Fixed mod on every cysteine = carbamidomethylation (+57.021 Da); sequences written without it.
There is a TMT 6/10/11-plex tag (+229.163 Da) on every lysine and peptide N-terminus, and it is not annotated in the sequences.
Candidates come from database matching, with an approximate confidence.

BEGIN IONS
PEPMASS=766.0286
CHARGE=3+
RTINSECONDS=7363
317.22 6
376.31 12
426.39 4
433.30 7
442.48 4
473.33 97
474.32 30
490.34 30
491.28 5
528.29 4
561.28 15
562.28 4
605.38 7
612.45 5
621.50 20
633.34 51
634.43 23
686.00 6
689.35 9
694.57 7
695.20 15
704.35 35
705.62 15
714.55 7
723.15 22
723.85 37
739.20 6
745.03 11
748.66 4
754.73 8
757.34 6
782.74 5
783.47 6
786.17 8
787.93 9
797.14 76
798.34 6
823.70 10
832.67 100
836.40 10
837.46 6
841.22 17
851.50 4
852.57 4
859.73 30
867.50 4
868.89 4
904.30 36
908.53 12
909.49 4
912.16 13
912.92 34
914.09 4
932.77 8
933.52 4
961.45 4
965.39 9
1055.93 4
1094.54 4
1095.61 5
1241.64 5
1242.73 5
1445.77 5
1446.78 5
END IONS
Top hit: GDESAFEEM[+15.9949]FGFACPK (99%)
Mods: oxidation on M9
Matched intensity: 61%
Bond coverage: 11 of 15
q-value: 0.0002
Protein match: Eukaryotic translation initiation factor 3 subunit L (PAPYR_6321, A0ABQ8UFM6)
Location: 348-363
Taxon: Paratrimastix pyriformis
Order taken from the database: G1-A5
Assigned peaks: 317.22: y3++, 376.31: y1, 426.39: y5++, 473.33: y2, 474.32: y2 iso1, 528.29: y7++, 612.45: b9-H2O++, 621.50: b9++, 633.34: y3, 634.43: y3 iso1, 689.35: b5, 695.20: b10++, 704.35: y4, 723.15: b11++, 787.93: b12-H2O++, 797.14: b12++, 832.67: b13++, 836.40: b6, 837.46: b6 iso1, 851.50: y5, 908.53: y6, 909.49: y6 iso1, 912.16: b14++, 965.39: b7, 1094.54: b8, 1241.64: b9, 1242.73: b9 iso1

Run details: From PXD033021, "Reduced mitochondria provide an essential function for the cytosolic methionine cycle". Biological source: Paratrimastix pyriformis. Sample conditions: material: cells; tmt channels: differential centrifugation subcellular fractions (LOPIT). Protein digestion was performed with trypsin. Acquired on Orbitrap Fusion with CID. Fragment tolerance: 0.5 m/z.